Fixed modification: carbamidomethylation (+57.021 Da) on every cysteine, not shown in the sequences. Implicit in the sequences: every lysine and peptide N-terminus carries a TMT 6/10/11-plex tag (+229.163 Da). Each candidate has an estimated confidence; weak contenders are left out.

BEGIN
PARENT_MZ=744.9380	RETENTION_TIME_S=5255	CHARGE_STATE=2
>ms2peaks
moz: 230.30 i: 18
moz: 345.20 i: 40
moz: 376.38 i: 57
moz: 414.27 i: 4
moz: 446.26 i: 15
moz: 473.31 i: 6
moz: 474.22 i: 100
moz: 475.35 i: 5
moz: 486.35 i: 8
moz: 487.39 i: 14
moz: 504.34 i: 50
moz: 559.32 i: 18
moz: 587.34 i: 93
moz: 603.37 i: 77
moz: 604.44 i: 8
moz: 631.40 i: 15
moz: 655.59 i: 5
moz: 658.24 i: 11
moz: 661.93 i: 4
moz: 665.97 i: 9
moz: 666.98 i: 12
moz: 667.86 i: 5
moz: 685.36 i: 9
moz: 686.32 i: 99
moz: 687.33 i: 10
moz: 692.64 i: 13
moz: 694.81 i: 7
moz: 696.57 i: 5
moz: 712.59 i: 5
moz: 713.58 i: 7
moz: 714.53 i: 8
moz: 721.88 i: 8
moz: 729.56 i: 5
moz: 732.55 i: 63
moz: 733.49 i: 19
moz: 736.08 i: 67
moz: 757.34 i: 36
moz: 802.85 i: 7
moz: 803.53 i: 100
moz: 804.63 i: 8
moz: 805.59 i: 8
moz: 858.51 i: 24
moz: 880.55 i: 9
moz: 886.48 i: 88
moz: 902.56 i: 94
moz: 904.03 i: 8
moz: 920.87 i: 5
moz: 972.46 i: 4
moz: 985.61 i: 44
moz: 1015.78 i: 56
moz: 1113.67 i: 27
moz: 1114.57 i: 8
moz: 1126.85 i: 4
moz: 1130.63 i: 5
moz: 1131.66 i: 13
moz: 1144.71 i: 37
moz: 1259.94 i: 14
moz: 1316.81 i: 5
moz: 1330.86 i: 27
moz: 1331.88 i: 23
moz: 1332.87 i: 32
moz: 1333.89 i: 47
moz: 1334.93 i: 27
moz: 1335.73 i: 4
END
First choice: DEIVAEVQK
Probability correct: 99%
PTMs: only the fixed ones
Elemental formula: C60[13C]8H115N13[15N]2O21
Calculated mass: 1487.8601 Da
Share of listed intensity explained: 76%
Backbone bonds with an ion: 8 of 8
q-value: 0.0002
Source protein: Alpha-actinin A (PAPYR_10900, A0ABQ8U4V7)
Residues: 1358-1366
Observed mass: 1487.861 Da
What each peak is: 376.38 (y1); 504.34 (y2); 603.37 (y3); 732.55 (y4); 803.53 (y5); 902.56 (y6); 1015.78 (y7); 1144.71 (y8); 345.20 (b1); 474.22 (b2); 587.34 (b3); 686.32 (b4); 757.34 (b5); 886.48 (b6); 985.61 (b7); 1113.67 (b8); 486.35 (y2-H2O); 487.39 (y2-NH3); 714.53 (y4-H2O); 446.26 (a2); 559.32 (a3); 858.51 (a6); 736.08 (precursor-H2O++); 475.35 (b2 isotope); 604.44 (y3 isotope); 687.33 (b4 isotope); 733.49 (y4 isotope); 804.63 (y5 isotope); 1114.57 (b8 isotope)

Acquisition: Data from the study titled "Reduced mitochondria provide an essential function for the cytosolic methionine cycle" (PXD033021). The origin of the sample is Paratrimastix pyriformis. The sample: material: cells; tmt channels: differential centrifugation subcellular fractions (LOPIT). Digestion: trypsin. Data were collected with CID fragmentation on Orbitrap Fusion. Fragment m/z values are accurate only to about 0.5.